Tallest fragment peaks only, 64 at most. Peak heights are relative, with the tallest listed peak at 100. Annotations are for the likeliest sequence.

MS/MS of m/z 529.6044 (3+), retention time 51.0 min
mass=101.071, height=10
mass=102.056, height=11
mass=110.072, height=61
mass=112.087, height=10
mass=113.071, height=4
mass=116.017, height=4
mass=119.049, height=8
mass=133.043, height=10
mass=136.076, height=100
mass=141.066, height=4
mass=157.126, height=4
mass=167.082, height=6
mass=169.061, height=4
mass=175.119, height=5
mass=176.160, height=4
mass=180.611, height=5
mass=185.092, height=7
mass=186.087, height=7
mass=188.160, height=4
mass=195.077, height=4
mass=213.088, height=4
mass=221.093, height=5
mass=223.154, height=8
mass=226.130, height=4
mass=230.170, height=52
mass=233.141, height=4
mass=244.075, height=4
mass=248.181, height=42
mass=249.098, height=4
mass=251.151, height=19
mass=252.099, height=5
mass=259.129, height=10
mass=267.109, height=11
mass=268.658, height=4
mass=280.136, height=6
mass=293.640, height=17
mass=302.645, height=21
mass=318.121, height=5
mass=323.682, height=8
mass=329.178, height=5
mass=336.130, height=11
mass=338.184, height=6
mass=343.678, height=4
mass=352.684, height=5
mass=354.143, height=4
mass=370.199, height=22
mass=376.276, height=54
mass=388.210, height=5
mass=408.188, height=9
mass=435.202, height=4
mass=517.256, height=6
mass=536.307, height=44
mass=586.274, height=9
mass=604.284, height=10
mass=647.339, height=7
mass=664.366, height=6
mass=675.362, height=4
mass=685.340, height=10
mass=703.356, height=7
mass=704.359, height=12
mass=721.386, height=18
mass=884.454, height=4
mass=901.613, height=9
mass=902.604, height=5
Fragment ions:
y1 376.276
y2 536.307
y2(2+) 268.658
y3 664.366
y4 721.386
y5 884.454
b2 251.151
b3 388.210
b4 517.256
b4(2+) 259.129
b5 604.284
b5(2+) 302.645
b6 703.356
y3-NH3 647.339
y4-NH3 704.359
y4-NH3(2+) 352.684
b2-H2O 233.141
b3-H2O 370.199
b5-H2O 586.274
b5-H2O(2+) 293.640
b6-H2O 685.340
a2 223.154
a6 675.362
internal-GQ 186.087
internal-YG 221.093
internal-HE-H2O 249.098
internal-HE 267.109
internal-HES-H2O 336.130
internal-HES 354.143
immonium Q 101.071
immonium E 102.056
immonium H 110.072
immonium C(cam) 133.043
immonium Y 136.076
whole tag 230.170
Putative peptide: HLHESVYGQC[+57.0215]K[+229.1629]
Confidence: secure, 99%
Mods: carbamidomethylation on C10 and a TMT 6/10/11-plex tag on K11 | Elemental formula: C66[13C]4H108N19[15N]O20S | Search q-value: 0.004 | Protein: Histidine-rich glycoprotein (FETUB, A0A8C0NY37) | Position in protein: 107-117 | Species: Canis lupus | Measured neutral mass: 1585.791 Da | Order not shown by the fragments: H1-L2

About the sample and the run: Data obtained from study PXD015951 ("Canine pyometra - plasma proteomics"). Origin (species): Canis lupus familiaris. Plasma proteome profiles of dogs with pyometra, a uterine inflammatory disease from secondary bacterial infection, were compared with clinically healthy dogs. Six healthy and six affected bitches were analysed with TMT sixplex labelling, with a pooled internal standard in each set. Recorded for this sample: material: blood plasma. Digestion of the proteins employed trypsin. The measurements were made on Q Exactive Plus.